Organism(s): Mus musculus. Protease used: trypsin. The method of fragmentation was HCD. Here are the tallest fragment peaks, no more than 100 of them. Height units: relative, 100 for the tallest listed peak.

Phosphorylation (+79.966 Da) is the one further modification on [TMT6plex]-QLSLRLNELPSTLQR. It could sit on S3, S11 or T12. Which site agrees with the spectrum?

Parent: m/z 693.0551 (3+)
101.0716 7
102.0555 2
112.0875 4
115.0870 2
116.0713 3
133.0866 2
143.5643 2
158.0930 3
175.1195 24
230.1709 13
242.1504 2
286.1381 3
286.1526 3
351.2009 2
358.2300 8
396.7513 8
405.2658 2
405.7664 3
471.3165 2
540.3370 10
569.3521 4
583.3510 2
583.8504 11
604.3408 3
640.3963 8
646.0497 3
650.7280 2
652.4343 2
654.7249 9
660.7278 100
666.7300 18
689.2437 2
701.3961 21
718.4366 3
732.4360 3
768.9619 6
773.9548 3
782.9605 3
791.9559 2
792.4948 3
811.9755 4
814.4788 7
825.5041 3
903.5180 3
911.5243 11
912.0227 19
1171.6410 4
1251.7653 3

Judged by y5 at 604.3408, y6 at 701.3961 and y7 at 814.4788, the fit is to S3 and not to S11. The assignment to S3 agrees with y5 at 604.3408, y6 at 701.3961 and y7 at 814.4788, while the assignment to T12 does not. The modification is assigned to S3: [TMT6plex]-QLS[Phospho]LRLNELPSTLQR.

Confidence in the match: secure, 99%
Peak labels: 175.1195 is y1, 701.3961 is y6, 230.1709 is whole tag, 540.3370 is b3-H3PO4, 358.2300 is b1, 814.4788 is y7, 101.0716 is immonium Q, 112.0875 is immonium R-NH3, 604.3408 is y5, 158.0930 is y1-NH3, 286.1526 is y2-NH3, 286.1381 is int(PST), 405.2658 is b5-H3PO4^2+, 351.2009 is y6^2+, 583.3510 is b8-H3PO4^2+, 471.3165 is b2, 102.0555 is immonium E